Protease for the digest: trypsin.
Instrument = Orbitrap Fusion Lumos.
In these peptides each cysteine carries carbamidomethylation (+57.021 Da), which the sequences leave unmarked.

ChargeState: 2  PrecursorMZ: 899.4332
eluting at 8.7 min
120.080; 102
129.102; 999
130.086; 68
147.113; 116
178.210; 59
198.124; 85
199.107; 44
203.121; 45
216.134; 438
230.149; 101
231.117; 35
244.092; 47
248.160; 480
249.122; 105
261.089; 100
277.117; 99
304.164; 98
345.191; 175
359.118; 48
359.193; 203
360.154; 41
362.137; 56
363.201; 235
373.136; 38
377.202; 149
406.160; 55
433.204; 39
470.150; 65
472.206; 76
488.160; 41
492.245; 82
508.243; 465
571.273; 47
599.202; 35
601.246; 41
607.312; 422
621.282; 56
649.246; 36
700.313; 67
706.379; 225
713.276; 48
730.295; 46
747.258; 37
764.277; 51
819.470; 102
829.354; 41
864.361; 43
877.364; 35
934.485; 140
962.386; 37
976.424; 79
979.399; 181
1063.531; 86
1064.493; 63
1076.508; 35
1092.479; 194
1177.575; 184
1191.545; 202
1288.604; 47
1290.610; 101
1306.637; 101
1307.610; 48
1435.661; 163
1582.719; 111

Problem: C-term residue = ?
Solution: Lysine [K].

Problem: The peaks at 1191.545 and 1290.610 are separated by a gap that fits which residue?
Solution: Spacing 99.065 -> valine (V), residue mass 99.068.

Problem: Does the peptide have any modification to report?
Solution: Modifications to report: none.

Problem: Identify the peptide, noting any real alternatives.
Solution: SKFEENEDIVVMETK
Match confidence: very high, 99%

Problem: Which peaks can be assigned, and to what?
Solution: 147.11 y1, 248.16 y2, 377.20 y3, 508.24 y4, 607.31 y5, 706.38 y6, 819.47 y7, 934.49 y8, 1063.53 y9, 1177.58 y10, 1435.66 y12, 1582.72 y13, 216.13 b2, 363.20 b3, 492.25 b4, 621.28 b5, 864.36 b7, 979.40 b8, 1092.48 b9, 1191.55 b10, 1290.61 b11, 129.10 y1-18, 130.09 y1-17, 230.15 y2-18, 359.19 y3-18, 1288.60 y11-18, 198.12 b2-18, 199.11 b2-17, 345.19 b3-18, 1064.49 a9, 203.12 internal VM-28, 231.12 internal VM, 244.09 internal EN, 249.12 internal FE-28, 261.09 internal ME, 277.12 internal FE, 359.12 internal NED, 362.14 internal MET, 373.14 internal EEN, 406.16 internal FEE, 472.21 internal NEDI, 488.16 internal ENED, 120.08 immonium F